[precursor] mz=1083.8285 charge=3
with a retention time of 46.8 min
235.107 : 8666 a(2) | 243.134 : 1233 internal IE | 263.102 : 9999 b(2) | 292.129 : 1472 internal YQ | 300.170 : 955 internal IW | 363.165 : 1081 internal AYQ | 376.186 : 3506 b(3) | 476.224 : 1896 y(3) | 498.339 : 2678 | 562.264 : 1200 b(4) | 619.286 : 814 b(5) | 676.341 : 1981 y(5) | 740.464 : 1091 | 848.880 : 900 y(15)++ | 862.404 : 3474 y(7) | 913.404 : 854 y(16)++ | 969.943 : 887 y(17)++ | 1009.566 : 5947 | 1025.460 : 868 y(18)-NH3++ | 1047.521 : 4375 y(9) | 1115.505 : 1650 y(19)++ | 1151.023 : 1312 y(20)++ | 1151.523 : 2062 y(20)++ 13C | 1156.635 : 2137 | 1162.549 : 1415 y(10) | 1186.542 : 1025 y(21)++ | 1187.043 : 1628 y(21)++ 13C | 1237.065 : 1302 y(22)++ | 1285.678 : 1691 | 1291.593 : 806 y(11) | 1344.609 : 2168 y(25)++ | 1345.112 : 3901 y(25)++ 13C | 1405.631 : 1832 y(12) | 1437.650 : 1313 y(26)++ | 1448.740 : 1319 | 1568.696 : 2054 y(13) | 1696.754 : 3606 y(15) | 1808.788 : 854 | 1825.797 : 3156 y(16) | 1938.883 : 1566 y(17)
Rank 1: DFIWGSATAAYQIEGAYNEDGKGESIWDR (99%)
PTMs: none | Precursor error: -1.5 ppm | Share of listed intensity explained: 83% | Backbone bonds with an ion: 19 of 28 | Source protein: Beta-glucosidase A (bglA, P26208) | Species: Acetivibrio thermocellus | Observed mass: 3248.464 Da

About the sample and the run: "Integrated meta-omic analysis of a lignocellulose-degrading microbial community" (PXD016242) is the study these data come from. Recorded for this sample: organism: SEM1b microbial consortium (Ruminiclostridium thermocellum, Coprothermobacter proteolyticus, Methanothermobacter thermautotrophicus and others); material: cells from culture; medium: spruce cellulose medium; time: 18 h. The protease here was trypsin. Measured on Q Exactive (HCD).